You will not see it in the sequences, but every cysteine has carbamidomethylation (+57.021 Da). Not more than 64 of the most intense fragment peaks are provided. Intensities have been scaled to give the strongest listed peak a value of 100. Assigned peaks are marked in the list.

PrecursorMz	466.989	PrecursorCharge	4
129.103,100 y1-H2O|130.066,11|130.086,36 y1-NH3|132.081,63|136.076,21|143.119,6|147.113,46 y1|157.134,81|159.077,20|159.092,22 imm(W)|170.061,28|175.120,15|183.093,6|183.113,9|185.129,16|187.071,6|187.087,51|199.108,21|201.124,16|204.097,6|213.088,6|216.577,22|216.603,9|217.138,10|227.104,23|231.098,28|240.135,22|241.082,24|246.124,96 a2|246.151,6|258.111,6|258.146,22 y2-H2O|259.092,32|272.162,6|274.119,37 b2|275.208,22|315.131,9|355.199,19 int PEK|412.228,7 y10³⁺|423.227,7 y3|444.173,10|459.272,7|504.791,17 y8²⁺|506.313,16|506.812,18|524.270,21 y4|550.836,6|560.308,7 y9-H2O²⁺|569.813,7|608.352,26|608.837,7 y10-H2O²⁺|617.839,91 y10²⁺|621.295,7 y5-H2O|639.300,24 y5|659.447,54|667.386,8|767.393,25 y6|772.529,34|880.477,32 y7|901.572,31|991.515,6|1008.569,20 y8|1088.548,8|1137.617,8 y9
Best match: SWEEVPEKIKDTFEK (confident)
Matched intensity: 44% | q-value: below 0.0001 | Protein match: Fe-S cluster assembly protein SufB (sufB, A0AAX1K1K6) | Location: 97-111 | Stretches of unproven order: S1-W2, E3-V5, F13-E14

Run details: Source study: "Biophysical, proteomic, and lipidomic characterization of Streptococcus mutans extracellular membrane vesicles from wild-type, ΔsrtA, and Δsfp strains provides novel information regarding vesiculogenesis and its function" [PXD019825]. The sample derives from Streptococcus mutans serotype C. Conditions of this sample: material: cytoplasmic membrane; medium: Terleckyj defined medium; genotype: srtA deletion. Protein digestion was performed with trypsin. Measured on Q Exactive HF.